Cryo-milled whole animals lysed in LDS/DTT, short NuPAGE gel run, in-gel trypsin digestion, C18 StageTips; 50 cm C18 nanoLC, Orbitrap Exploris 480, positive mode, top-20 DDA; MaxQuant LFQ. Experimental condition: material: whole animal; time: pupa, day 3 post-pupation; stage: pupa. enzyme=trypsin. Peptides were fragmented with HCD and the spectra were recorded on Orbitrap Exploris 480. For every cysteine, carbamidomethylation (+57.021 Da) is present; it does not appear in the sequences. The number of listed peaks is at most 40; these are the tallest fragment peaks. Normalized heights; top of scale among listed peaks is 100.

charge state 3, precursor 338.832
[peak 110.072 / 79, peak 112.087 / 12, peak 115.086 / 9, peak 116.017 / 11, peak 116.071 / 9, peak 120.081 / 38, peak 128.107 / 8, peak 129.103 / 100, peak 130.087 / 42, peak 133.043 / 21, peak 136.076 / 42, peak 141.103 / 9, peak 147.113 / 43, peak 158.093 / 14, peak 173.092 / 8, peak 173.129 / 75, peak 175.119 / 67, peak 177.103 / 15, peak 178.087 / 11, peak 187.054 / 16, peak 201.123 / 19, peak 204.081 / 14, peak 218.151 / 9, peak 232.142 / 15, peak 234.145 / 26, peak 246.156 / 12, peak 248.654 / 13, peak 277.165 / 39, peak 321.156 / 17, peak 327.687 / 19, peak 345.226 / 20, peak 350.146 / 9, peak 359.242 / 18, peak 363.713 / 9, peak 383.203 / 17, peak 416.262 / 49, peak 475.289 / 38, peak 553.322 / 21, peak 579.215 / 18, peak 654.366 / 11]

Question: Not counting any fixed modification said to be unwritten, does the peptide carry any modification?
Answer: No, nothing to report.

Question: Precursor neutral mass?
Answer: 1013.474 Da = 3 × (m/z − 1.00728).

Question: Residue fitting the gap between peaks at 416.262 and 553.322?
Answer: The two peaks differ by 137.060; this matches histidine (H), residue mass 137.059.

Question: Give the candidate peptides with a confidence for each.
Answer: CAETHALGR, probability 0.99

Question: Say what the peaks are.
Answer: Imm-H 110.072, Imm-R-NH3 112.087, a1 133.043, y1-NH3 158.093, y1 175.119, a2 204.081, y2 232.142, y5²⁺ 277.165, y6²⁺ 327.687, y3 345.226, y7-H2O²⁺ 383.203, y4 416.262, y5 553.322, y6 654.366

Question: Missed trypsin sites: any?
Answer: Zero.

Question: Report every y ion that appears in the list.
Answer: y1, y2, y3, y4, y5 and y6.

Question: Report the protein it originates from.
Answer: Short-chain dehydrogenease/reductase 2 (692845, Q2F651), residues 212 to 220.

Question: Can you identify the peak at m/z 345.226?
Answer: m/z 345.226 is labelled y3, which refers to the last 3 residues (LGR), charge 1+.